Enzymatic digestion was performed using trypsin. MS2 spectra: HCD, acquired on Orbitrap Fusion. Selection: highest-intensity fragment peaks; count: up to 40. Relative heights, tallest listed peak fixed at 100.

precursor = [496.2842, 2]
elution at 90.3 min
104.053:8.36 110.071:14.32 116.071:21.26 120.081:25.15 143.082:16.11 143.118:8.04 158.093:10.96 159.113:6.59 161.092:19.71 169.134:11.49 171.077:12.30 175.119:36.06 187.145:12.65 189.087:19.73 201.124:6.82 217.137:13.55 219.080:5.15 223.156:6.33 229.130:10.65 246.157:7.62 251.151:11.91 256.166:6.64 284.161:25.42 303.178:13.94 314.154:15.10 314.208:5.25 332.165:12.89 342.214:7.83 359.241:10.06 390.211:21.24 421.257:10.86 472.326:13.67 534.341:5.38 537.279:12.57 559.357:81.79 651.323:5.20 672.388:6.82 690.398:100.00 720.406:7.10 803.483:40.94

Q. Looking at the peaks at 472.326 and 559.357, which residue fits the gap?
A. The spacing comes out at 87.031. That corresponds to serine (S), residue mass 87.032.

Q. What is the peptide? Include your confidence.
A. STIMSLIAR
Estimated confidence: near certain, 99%

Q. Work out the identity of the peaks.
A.
M immonium 104.05
y_1-17 158.09
a_2 161.09
b_2-18 171.08
y_1 175.12
b_2 189.09
int. SL 201.12
int. MS 219.08
y_2-17 229.13
y_2 246.16
b_3-18 284.16
int. IMS-18 314.15
int. SLI 314.21
int. IMS 332.17
y_3-17 342.21
y_3 359.24
y_4 472.33
y_5 559.36
y_6-18 672.39
y_6 690.40
y_7 803.48

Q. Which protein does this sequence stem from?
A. ABC transporter, ATP-binding protein (HMPREF0397_0258, D5RAM3), residues 371 to 379.

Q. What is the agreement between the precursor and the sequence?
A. m/z (calc) = 496.2839; error = +0.7 ppm.

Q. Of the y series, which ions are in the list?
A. y1, y2, y3, y4, y5, y6 and y7.

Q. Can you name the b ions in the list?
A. b2.